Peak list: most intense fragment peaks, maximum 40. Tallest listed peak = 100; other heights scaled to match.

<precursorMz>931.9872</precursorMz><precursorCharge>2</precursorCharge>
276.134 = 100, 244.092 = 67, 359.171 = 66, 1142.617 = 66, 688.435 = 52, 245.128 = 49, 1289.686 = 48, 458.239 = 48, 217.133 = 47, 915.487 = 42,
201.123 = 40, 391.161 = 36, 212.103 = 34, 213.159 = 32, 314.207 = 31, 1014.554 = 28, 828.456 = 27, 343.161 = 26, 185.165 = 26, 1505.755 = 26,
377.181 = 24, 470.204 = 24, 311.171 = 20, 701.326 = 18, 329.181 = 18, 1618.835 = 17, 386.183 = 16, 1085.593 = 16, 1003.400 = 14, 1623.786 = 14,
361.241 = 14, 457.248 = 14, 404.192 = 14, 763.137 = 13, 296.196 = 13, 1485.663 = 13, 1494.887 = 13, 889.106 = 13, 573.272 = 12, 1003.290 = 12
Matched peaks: 217.133 a2, 245.128 b2, 276.134 int FGA, 343.161 int EAAA, 828.456 y8, 915.487 y9, 1014.554 y10, 1085.593 y11, 1142.617 y12, 1289.686 y13, 1505.755 y15, 1618.835 y16
Rank 1: PFLSEFGAVSPEAAATLR (highly likely)
Chemical formula: C85H131N21O26 | Precursor error: +1.3 ppm | Matched intensity: 41% | Backbone bonds with an ion: 8 of 17 | Source protein: UDP-N-acetylmuramoylalanine--D-glutamate ligase (murD, Q8KGD2) | Protein positions: 34-51 | Observed mass: 1861.960 Da

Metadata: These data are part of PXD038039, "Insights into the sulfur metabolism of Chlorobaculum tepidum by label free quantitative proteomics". The origin of the sample is Chlorobaculum tepidum TLS. Experimental condition: material: whole cell lysate; time: 40 hours post incubation. The protease here was trypsin. The spectra were recorded with HCD fragmentation.